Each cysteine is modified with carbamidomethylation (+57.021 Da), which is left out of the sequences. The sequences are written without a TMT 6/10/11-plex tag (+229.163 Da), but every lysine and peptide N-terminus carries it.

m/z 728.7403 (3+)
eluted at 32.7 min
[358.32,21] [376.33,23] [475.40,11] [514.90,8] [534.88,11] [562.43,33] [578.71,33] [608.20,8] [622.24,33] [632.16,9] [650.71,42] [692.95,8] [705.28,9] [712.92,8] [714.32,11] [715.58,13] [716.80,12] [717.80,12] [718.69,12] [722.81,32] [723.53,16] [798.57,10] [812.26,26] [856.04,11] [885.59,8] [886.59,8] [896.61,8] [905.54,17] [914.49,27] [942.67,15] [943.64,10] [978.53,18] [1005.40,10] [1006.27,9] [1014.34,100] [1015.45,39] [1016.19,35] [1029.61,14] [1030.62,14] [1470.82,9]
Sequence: QKPGGTQSGYCSVK (high, 99%)
PTMs: only the fixed ones; Molecular formula: C86[13C]12H161N22[15N]3O28S; Monoisotopic mass: 2183.1977 Da; Mass error: +0.6 ppm; Protein match: Transcriptional-regulating factor 1 (TRERF1, Q96PN7); Protein's organism: Homo sapiens; Residues the ladder does not order: P3-Q7, Y10-C11
Peak assignments: 376.33 -> y1, 475.40 -> y2, 562.43 -> y3, 578.71 -> b7^2+, 622.24 -> b8^2+, 650.71 -> b9^2+, 715.58 -> b2, 722.81 -> precursor-H2O^3+, 812.26 -> b11^2+, 885.59 -> y5, 914.49 -> y13^2+, 942.67 -> y6, 943.64 -> y6 isotope, 1029.61 -> y7

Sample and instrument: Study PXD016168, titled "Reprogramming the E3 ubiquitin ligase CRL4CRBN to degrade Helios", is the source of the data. The sample originates from Homo sapiens. Sample conditions: run type: fraction series; strain: Jurkat; material: cells; health: T-cell acute lymphoblastic leukemia cell line; time: 4 hours; tmt channels: vehicle (DMSO) x3, ALV1 1 µM, ALV2 1 µM; fraction: 12. Enzyme used for proteolysis: trypsin. How were the spectra acquired? On Orbitrap Fusion Lumos, using CID. Fragments were measured at unit resolution, so match them within 0.5 m/z.